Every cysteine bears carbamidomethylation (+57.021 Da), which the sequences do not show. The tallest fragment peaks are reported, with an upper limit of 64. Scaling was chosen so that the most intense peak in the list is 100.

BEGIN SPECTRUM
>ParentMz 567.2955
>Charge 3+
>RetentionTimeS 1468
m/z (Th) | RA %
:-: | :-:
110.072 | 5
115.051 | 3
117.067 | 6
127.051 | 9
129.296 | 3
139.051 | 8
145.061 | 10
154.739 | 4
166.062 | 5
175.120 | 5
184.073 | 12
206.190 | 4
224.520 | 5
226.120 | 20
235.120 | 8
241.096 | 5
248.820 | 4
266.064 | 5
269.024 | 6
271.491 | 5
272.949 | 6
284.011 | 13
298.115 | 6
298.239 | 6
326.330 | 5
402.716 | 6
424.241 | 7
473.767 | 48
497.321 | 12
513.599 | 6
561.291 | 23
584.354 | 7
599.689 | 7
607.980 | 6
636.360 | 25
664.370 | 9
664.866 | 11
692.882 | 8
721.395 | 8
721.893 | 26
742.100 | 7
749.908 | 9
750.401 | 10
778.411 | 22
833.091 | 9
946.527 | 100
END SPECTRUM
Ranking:
1. GSGGGGGPQVPHQSPPKR (99%)
Mods: none | Elemental formula: C71H114N26O23 | Calculated monoisotopic mass: 1698.8550 Da | Precursor mass error: +5.7 ppm | Matched intensity: 65% | Bond coverage: 9 of 17 | From protein: Protein FAM53C (FAM53C, Q9NYF3) | Organism: Homo sapiens | Precursor neutral mass: 1698.865 Da
Assignments: 175.120 = y1 +R, 497.321 = y4 +PPK, 584.354 = y5 +S, 946.527 = y8 +PHQ, 473.767 = y8++, 664.370 = y12++, 692.882 = y13++ +G, 721.395 = y14++ +G, 749.908 = y15++ +G, 778.411 = y16++ +G, 145.061 = b2 +GS, 127.051 = b2-H2O, 184.073 = b3-H2O, 241.096 = b4-H2O, 298.115 = b5-H2O, 117.067 = a2, 561.291 = precursor-H2O+++, 115.051 = GG internal, 226.120 = PQ internal, 235.120 = PH internal, 110.072 = immonium H, 664.866 = y12++ isotope

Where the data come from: Organism(s): Homo sapiens. Proteins were proteolysed with trypsin. The experiment used HCD for fragmentation.